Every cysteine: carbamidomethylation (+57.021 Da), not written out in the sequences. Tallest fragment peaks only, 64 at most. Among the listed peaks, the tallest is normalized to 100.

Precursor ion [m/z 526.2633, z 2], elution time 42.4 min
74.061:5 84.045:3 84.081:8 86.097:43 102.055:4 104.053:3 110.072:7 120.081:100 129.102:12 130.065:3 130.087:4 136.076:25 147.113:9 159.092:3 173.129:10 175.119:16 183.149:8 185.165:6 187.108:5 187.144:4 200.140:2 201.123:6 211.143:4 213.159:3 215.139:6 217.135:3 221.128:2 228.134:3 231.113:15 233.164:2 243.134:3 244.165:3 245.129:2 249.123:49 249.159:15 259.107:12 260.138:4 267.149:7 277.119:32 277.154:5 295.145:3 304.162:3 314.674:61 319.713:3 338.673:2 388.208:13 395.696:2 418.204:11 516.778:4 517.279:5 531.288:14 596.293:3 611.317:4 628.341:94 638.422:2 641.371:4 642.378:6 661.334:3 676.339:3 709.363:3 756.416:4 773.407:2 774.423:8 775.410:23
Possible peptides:
  EFFPLNER, secure
Chemical formula: C49H70N12O14
Monoisotopic mass: 1050.5134 Da
Precursor error: -1.3 ppm
Cleavages seen: 6 of 7
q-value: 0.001
Protein: Protein yellow (PSYICH_LOCUS8582, A0A9P0GG44)
Taxon: Psylliodes chrysocephalus
Measured neutral mass: 1050.512 Da
Order not shown by the fragments: E1-F2
Fragment annotation:
74.061 5 ?
84.045 3 imm E-H2O
84.081 8 ?
86.097 43 imm L/I
102.055 4 a1
104.053 3 ?
110.072 7 ?
120.081 100 imm F
129.102 12 ?
130.065 3 ?
130.087 4 ?
136.076 25 ?
147.113 9 ?
159.092 3 ?
173.129 10 ?
175.119 16 y1
183.149 8 int(PL-CO)
185.165 6 ?
187.108 5 ?
187.144 4 ?
200.140 2 int(LN-CO)
201.123 6 ?
211.143 4 int(PL)
213.159 3 ?
215.139 6 ?
217.135 3 int(FP-CO)
221.128 2 ?
228.134 3 int(LN)
231.113 15 ?
233.164 2 ?
243.134 3 ?
244.165 3 ?
245.129 2 int(FP)
249.123 49 a2
249.159 15 ?
259.107 12 b2-H2O
260.138 4 ?
267.149 7 int(FF-CO)
277.119 32 b2
277.154 5 ?
295.145 3 int(FF)
304.162 3 y2
314.674 61 y5++
319.713 3 ?
338.673 2 ?
388.208 13 y6++
395.696 2 ?
418.204 11 y3
516.778 4 ?
517.279 5 ?
531.288 14 y4
596.293 3 ?
611.317 4 y5-NH3
628.341 94 y5
638.422 2 ?
641.371 4 ?
642.378 6 ?
661.334 3 ?
676.339 3 ?
709.363 3 ?
756.416 4 ?
773.407 2 ?
774.423 8 ?
775.410 23 y6

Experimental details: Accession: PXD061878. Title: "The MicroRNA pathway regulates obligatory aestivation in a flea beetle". The sample analysed here came from Psylliodes chrysocephalus. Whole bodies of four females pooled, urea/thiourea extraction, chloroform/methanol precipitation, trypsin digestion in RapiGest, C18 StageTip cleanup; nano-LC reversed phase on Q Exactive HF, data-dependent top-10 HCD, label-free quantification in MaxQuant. The sample: material: whole body, adult females (pool of 4). Digestion was done with trypsin. Fragment ions were generated by HCD.